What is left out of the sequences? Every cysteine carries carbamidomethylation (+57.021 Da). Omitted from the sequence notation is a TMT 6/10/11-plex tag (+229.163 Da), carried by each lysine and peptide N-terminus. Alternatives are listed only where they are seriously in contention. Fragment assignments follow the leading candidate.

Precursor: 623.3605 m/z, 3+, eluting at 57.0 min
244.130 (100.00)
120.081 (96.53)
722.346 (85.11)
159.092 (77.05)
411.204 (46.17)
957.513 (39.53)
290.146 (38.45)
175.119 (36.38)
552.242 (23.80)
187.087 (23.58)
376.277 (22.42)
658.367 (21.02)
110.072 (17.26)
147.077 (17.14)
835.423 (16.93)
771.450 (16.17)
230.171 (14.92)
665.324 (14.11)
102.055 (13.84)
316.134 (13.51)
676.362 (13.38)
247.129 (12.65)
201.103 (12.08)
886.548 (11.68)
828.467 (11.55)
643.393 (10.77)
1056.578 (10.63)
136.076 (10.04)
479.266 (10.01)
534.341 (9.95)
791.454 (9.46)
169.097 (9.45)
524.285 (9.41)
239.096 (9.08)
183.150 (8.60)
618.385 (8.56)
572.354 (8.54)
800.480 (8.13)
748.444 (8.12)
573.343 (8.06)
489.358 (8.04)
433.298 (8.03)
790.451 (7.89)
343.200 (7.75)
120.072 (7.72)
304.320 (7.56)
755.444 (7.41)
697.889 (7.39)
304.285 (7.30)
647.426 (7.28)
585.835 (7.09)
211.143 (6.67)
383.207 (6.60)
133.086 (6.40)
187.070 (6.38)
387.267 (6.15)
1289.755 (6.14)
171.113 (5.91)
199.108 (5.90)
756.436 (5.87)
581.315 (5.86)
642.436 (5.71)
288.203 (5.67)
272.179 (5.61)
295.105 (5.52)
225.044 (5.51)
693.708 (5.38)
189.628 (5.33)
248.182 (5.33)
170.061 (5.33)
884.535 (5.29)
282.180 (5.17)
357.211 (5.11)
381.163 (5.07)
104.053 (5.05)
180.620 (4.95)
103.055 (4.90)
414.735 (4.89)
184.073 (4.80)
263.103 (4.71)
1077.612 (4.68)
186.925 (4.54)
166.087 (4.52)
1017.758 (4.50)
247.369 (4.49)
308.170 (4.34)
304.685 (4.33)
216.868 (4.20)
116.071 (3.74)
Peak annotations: y1 = 147.077 | y2 = 244.130 | y3 = 357.211 | b4 = 658.367 | b5 = 771.450 | b6 = 828.467 | b7 = 957.513 | b8 = 1056.578 | E immonium = 102.055 | whole tag = 230.171
Call: EIADLGEVLATAVIPQ
Match probability: 0.99
Modified residues: only the fixed ones | Precursor error: +4.9 ppm | Intensity explained: 21% | Backbone bonds with an ion: 8 of 15 | Protein: Alanine--tRNA ligase, cytoplasmic (Aars1, P50475) | Position in protein: 794-809 | Observed mass: 1867.060 Da

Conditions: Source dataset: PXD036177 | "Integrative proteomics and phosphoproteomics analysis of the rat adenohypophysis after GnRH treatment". This one is from Rattus norvegicus. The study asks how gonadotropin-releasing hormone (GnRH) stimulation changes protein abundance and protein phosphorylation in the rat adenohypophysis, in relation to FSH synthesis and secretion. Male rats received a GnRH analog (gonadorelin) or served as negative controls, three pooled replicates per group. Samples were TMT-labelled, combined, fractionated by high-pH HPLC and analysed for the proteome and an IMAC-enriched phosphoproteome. Experimental condition: material: adenohypophysis; multiplexed conditions: negative control and GnRH (gonadorelin) treated. enzyme=trypsin. Acquisition: HCD on Q Exactive HF.